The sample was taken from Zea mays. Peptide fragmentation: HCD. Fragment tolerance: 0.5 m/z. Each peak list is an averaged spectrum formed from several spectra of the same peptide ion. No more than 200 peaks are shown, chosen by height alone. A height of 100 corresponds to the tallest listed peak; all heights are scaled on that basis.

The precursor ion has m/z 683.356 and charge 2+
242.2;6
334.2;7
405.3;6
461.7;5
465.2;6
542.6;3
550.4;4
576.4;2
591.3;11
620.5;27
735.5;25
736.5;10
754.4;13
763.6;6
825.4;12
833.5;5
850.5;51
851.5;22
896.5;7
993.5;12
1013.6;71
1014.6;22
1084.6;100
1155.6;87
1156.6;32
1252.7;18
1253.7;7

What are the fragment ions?
y2-H2O+: 242.2
y6+: 620.5
y7+: 735.5
y7+ iso1: 736.5
y8-NH3+: 833.5
y8+: 850.5
y8+ iso1: 851.5
y9+: 1013.6
y9+ iso1: 1014.6
y10+: 1084.6
y11+: 1155.6
y11+ iso1: 1156.6
y12+: 1252.7
y12+ iso1: 1253.7

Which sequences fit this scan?
* IPAAYDDAFAALK [0.99]

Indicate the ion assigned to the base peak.
mz=1084.6; ion=y10+; description=the last 10 residues (AYDDAFAALK), charge 1+